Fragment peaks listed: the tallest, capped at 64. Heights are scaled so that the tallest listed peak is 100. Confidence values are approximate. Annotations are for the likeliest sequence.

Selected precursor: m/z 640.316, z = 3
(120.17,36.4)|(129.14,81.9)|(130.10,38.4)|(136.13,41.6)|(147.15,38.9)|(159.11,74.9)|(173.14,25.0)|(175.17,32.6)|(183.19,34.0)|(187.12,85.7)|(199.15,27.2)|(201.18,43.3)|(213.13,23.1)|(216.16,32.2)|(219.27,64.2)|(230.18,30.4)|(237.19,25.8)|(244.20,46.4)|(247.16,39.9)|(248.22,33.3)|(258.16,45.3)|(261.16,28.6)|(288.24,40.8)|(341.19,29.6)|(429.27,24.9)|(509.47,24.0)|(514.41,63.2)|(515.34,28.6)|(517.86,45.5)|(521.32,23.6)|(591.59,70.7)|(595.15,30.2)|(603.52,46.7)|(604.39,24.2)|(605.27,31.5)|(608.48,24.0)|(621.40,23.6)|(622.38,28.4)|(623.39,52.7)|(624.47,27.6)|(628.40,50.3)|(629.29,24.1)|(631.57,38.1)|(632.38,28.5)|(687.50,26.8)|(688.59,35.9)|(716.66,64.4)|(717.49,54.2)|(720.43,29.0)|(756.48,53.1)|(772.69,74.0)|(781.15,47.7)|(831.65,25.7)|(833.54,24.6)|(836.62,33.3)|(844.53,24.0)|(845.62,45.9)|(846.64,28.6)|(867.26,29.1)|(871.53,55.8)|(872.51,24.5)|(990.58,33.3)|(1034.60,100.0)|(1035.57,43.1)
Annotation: 147.15 = y1 +K | 990.58 = y8 | 603.52 = y10^2+ +SQ | 688.59 = y12^2+ +GL | 781.15 = y14^2+ +QG | 831.65 = y15^2+ +T | 867.26 = y16^2+ +A | 187.12 = b2 +DA | 258.16 = b3 +A | 836.62 = b16^2+ | 129.14 = y1-H2O | 844.53 = y7-NH3 | 341.19 = b4-H2O | 159.11 = a2 | 230.18 = a3
Putative IDs: {"DAATQGGLSQEEQDKLTK": "very strong"}
PTMs: none; Chemical formula: C78H131N23O33; Bond coverage: 8 of 17; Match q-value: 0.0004; Protein match: L-type lectin-like domain-containing protein (A0A913WY33); Position in protein: 258-275; Taxon: Exaiptasia diaphana

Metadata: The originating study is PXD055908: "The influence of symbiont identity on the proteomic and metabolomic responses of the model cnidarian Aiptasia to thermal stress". The sample analysed here came from Exaiptasia diaphana. Conditions of this sample: material: host tissue fraction (symbionts removed). Digestion protease: trypsin. MS/MS on Orbitrap Fusion Lumos, fragmentation by HCD. Fragment masses are of low resolution, good to about 0.5 m/z.